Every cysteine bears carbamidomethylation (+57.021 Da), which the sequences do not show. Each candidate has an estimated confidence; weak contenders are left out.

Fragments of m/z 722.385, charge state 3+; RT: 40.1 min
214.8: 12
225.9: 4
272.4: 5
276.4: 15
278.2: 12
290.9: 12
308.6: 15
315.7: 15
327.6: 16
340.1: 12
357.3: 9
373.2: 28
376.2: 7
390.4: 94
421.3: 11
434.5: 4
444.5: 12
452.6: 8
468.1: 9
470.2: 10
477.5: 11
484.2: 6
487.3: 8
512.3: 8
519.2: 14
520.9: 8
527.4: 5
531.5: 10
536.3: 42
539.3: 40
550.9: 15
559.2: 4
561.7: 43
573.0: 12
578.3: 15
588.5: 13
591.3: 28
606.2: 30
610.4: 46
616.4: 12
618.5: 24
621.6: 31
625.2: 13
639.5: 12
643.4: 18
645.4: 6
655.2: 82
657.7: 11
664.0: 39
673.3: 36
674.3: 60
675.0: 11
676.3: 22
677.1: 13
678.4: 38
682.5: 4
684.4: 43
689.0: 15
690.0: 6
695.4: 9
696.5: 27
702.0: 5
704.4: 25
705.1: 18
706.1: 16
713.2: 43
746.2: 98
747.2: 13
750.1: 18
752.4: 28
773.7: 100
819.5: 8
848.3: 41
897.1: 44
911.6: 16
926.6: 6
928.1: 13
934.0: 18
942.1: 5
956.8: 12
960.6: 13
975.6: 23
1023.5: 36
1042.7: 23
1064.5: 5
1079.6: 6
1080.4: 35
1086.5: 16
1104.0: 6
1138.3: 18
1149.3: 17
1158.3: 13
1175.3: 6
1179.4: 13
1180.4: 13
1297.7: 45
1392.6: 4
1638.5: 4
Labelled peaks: 746.2 -> b15^2 | 674.3 -> y6 | 897.1 -> b18^2 | 561.7 -> b10^2 | 848.3 -> b17^2 | 1023.5 -> b9 | 373.2 -> y3 | 911.6 -> y9-H2O | 1179.4 -> b11 | 470.2 -> y4 | 512.3 -> b9^2 | 819.5 -> b8-H2O | 527.4 -> y5 | 272.4 -> y2 | 1392.6 -> b14
Peptide: [-17.0265]-QGSIRSPQWVGGGVVFGPTPR (almost certain)
Modified residues: cyclisation to pyroglutamate on the N-terminus | Chemical formula: C98H149N29O27 | Monoisotopic mass: 2164.1178 Da | Intensity explained: 21% | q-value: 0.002 | Taxon: Trichococcus patagoniensis | Measured neutral mass: 2164.133 Da | Order taken from the database: Q1-W9, G12-V14, P20-R21

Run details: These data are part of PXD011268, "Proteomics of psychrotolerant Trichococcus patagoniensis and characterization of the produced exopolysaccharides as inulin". Organism(s): Trichococcus patagoniensis. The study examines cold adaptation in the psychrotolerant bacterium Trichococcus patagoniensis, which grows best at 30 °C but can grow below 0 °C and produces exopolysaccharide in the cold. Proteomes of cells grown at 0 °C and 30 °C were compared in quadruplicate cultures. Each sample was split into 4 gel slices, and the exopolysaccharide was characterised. The sample: strain: DSM 18806T; material: cells; treatment: growth at 30 °C; extract: French press lysate, in-gel tryptic digest; fraction: gel slice d. Digestion protease: trypsin. Spectra from LTQ Orbitrap, fragmentation method CID. Fragment masses are of low resolution, good to about 0.5 m/z.